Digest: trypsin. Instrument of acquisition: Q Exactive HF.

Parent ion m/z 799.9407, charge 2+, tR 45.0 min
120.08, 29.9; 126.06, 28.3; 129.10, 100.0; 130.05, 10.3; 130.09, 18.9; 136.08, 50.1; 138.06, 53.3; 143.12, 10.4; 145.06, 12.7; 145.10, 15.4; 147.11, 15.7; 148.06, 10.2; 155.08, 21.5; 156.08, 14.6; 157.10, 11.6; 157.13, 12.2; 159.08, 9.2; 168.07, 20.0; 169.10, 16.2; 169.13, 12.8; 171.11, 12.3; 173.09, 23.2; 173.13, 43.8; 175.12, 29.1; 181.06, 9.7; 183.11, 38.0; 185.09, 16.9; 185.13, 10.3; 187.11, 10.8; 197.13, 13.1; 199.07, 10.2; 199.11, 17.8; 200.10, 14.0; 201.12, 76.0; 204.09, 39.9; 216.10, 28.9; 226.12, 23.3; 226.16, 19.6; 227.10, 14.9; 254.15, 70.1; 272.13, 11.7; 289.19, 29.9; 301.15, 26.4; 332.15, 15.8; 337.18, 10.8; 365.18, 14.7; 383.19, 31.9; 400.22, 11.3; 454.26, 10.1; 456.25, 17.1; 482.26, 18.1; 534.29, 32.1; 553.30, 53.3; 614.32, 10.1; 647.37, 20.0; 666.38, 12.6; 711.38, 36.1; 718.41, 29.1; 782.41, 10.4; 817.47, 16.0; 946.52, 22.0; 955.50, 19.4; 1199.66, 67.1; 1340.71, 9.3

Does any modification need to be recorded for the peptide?
No modification to report.

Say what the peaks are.
y1+: 147.11
y5+: 534.29
y6+: 647.37
y7+: 718.41
y8+: 817.47
y9+: 946.52
y12+: 1199.66
b2+: 201.12
b4+: 400.22
b8+: 782.41
y1-H2O+: 129.10
y1-NH3+: 130.09
b2-H2O+: 183.11
b3-H2O+: 254.15
b4-NH3+: 383.19
a2+: 173.13
int. TAQ: 301.15
int. PGVEV: 482.26

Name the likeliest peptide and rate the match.
VTAQPGVEVAISSNVK
Estimated confidence: 99%
Other candidates: none in contention

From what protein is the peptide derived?
60S ribosomal protein L9-B (ALT_8321, A0AAN4TEQ0, Aspergillus lentulus), residues 157 to 172; it is shared, with other genes numbering 3.